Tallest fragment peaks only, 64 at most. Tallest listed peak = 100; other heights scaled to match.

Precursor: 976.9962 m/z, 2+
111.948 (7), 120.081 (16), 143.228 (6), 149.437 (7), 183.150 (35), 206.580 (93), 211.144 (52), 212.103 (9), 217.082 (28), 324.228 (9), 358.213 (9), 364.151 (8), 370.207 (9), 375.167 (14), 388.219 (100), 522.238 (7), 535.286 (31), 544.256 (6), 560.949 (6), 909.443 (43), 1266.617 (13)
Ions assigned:
y4	388.22
y5	535.29
y8	909.44
y13	1266.62
b2	217.08
b3	364.15
y4-H2O	370.21
PL-CO internal	183.15
PL internal	211.14
PN internal	212.10
PLI internal	324.23
FPL internal	358.21
PNY internal	375.17
PNYF internal	522.24
F immonium	120.08
Best hit: SEFPLIGSGGVPNYFPSGK (prob. 90%)
Modifications: none | Theoretical neutral mass: 1951.9680 Da | Error: +5.1 ppm | Share of listed intensity explained: 75% | Cleavages seen: 6 of 18 | Stretches of unproven order: S1-E2, P4-I6, G7-V11, P12-Y14, P16-K19

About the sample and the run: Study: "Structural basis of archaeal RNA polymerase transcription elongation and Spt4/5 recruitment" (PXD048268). The sample derives from Pyrococcus furiosus. Peptides were generated by digestion with trypsin. Data acquired on Q Exactive HF.